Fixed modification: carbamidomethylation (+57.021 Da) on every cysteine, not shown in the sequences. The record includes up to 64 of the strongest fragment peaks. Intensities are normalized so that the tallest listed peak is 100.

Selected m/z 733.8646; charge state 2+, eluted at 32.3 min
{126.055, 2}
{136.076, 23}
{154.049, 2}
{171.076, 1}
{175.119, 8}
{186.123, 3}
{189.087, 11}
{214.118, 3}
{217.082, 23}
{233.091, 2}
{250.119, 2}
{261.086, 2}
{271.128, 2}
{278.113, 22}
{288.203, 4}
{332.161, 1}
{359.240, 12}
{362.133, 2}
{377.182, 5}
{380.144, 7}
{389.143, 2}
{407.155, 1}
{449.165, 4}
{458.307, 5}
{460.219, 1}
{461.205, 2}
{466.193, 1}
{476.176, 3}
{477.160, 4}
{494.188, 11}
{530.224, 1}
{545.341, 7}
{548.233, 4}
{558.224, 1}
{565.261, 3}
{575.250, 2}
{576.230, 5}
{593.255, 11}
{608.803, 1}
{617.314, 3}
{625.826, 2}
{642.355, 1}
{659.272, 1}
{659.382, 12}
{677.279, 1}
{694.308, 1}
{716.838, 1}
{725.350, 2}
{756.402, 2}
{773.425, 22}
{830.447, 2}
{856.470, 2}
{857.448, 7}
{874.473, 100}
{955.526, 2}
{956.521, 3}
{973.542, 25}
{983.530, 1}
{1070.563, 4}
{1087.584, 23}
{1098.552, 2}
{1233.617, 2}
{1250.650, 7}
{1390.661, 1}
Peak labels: {"874.473": "y8", "973.542": "y9", "1087.584": "y10", "136.076": "immonium Y", "217.082": "b2", "278.113": "internal YN", "773.425": "y7", "359.240": "y3", "659.382": "y6", "593.255": "b5", "494.188": "b4", "189.087": "a2", "175.119": "y1", "1250.650": "y11", "380.144": "b3", "857.448": "y8-17", "545.341": "y5", "458.307": "y4", "377.182": "internal YNV", "576.230": "b5-17", "288.203": "y2", "477.160": "b4-17", "1070.563": "y10-17", "565.261": "a5", "617.314": "y11-17(2+)", "186.123": "internal NV-28", "956.521": "y9-17", "476.176": "b4-18", "214.118": "internal NV", "756.402": "y7-17", "575.250": "b5-18", "1233.617": "y11-17", "250.119": "internal YN-28", "856.470": "y8-18", "362.133": "b3-18", "725.350": "p-17(2+)", "389.143": "internal EYN-18", "955.526": "y9-18", "625.826": "y11(2+)", "677.279": "b6-17", "466.193": "a4", "694.308": "b6", "642.355": "y6-17", "407.155": "internal EYN"}
Best hit: SEYNVTNNSVALR [firm]
Modified residues: none | Molecular formula: C61H99N19O23 | Theoretical neutral mass: 1465.7161 Da | Error: -1.0 ppm | Share of listed intensity explained: 92% | Cleavages seen: 11 of 12 | Protein: Cell division cycle 5-like protein (CDC5L, Q99459) | Residues: 339-351 | Species: Homo sapiens

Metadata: The sample was prepared from Homo sapiens. Fragmentation by HCD.